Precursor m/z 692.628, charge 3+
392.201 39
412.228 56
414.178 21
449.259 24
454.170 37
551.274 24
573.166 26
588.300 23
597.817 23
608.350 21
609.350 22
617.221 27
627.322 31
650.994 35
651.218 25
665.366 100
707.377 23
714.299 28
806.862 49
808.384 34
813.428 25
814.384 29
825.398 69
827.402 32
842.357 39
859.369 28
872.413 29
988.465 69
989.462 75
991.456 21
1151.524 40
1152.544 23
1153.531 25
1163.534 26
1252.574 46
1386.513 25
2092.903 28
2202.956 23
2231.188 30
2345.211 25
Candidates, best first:
  MC(+57.02)TAC(+57.02)TVTYYC(+57.02)GPVHQK (0.99)
Mods: carbamidomethylation on C2, carbamidomethylation on C5 and carbamidomethylation on C11; Bonds covered: 8 of 16; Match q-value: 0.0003; Protein match: Zinc finger, MYND domain containing 12 (Zmynd12, A2BGJ5); Location: 27-43; Taxon: Mus musculus; Stretches of unproven order: M1-A4, C5-V7, P13-V14, H15-K17
Identified fragments: y3 412.228, y5 608.350, y6 665.366, y7 825.398, y8 988.465, y9 1151.524, y10 1252.574, y13(2+) 806.862, int. C(+57.02)GPV 414.178, y8 M+1 989.462

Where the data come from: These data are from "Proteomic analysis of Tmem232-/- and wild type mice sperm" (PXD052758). Organism: Mus musculus. The study asks how loss of the transmembrane protein TMEM232 causes immotile, malformed sperm and male infertility in mice. Sperm from caudal epididymides of three Tmem232 knockout and three wild-type adult mice were compared by TMT-labelled quantitative proteomics. Experimental condition: material: sperm from caudal epididymis; time: 8 weeks old; multiplexed genotypes: Tmem232 knockout and wild type. Digestion of the proteins employed trypsin. Spectra were acquired on timsTOF Pro. Multiply charged fragments may be listed at their singly charged m/z, since the data were charge-deconvoluted.